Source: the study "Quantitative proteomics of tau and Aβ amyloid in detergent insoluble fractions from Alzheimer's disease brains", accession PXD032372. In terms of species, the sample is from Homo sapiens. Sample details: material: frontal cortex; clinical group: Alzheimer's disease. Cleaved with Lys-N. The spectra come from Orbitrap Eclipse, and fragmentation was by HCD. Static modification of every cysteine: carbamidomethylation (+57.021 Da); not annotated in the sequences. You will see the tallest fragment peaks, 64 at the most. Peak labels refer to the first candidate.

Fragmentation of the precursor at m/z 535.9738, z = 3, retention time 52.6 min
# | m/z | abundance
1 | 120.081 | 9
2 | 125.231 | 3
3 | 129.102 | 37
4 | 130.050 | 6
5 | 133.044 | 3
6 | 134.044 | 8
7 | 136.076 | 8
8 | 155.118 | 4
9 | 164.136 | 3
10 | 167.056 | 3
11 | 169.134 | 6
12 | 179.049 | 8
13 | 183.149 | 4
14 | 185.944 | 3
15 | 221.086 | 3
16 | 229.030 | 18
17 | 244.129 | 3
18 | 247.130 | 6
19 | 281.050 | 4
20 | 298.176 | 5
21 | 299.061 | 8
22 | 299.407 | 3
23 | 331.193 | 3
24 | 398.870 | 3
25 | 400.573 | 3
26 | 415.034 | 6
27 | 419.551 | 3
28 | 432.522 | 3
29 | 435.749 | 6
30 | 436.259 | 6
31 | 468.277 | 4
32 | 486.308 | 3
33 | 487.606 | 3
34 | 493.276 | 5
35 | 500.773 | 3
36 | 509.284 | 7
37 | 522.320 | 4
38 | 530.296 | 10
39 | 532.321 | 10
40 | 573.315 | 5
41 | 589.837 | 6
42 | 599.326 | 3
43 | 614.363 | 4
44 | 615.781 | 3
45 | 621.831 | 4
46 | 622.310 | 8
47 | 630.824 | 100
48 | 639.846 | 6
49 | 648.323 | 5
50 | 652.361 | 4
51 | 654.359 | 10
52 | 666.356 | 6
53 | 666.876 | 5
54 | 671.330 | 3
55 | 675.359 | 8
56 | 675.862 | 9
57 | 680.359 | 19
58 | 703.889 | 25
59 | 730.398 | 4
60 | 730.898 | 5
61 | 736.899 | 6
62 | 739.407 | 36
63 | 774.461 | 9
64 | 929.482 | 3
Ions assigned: 120.081 = imm F; 129.102 = y1-H2O; 493.276 = y13+++; 530.296 = prec-NH3+++; 532.321 = y9++; 589.837 = y10++; 654.359 = y11++; 703.889 = y12++; 730.398 = b13++; 730.898 = y13-NH3++; 739.407 = y13++
Top candidate: KAVEDFLRSIGRSK [probable]
Formula: C70H120N22O21
Precursor error: -0.2 ppm
Backbone bonds with an ion: 6 of 13
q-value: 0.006
Source protein: Presequence protease, mitochondrial (PITRM1, Q5JRX3)
Position in protein: 794-807
Organism: Homo sapiens
Measured neutral mass: 1604.900 Da
Order not shown by the fragments: F6-S13